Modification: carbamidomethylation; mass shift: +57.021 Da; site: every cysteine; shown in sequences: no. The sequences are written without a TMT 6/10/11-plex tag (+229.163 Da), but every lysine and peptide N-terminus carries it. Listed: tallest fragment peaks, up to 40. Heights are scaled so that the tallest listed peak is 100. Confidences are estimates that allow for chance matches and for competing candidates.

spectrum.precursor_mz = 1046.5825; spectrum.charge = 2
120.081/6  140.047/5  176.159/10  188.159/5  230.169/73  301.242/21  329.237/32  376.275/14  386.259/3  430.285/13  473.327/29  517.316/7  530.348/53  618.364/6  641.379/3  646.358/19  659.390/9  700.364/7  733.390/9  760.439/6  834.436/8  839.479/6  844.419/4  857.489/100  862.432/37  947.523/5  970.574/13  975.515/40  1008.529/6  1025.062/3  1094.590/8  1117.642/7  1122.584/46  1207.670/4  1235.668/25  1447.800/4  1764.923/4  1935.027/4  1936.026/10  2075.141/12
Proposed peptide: VTSESELFIPTEGPK
Confidence: almost certain
Modifications: only the fixed ones
Elemental formula: C89[13C]8H156N18[15N]2O30
Monoisotopic mass: 2091.1505 Da
Error: -0.0 ppm
Explained intensity: 89%
Bonds covered: 14 of 14
Protein match: C3H1-type domain-containing protein (NEMVEDRAFT_v1g240589, A7RTM0)
Taxon: Nematostella vectensis
Order not shown by the fragments: none
Ion assignments: 120.081 is Imm-F; 230.169 is tag ion; 301.242 is a1; 329.237 is b1; 376.275 is y1; 430.285 is b2; 473.327 is y2; 517.316 is b3; 530.348 is y3; 618.364 is a4; 641.379 is y4-H2O; 646.358 is b4; 659.390 is y4; 733.390 is b5; 760.439 is y5; 834.436 is a6; 839.479 is y6-H2O; 844.419 is b6-H2O; 857.489 is y6; 862.432 is b6; 947.523 is a7; 970.574 is y7; 975.515 is b7; 1094.590 is a8; 1117.642 is y8; 1122.584 is b8; 1207.670 is a9; 1235.668 is b9

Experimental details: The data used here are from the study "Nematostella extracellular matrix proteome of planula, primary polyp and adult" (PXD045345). Origin (species): Nematostella vectensis. Experimental condition: material: decellularized mesoglea (extracellular matrix). Digest: trypsin. MS/MS acquired on Q Exactive.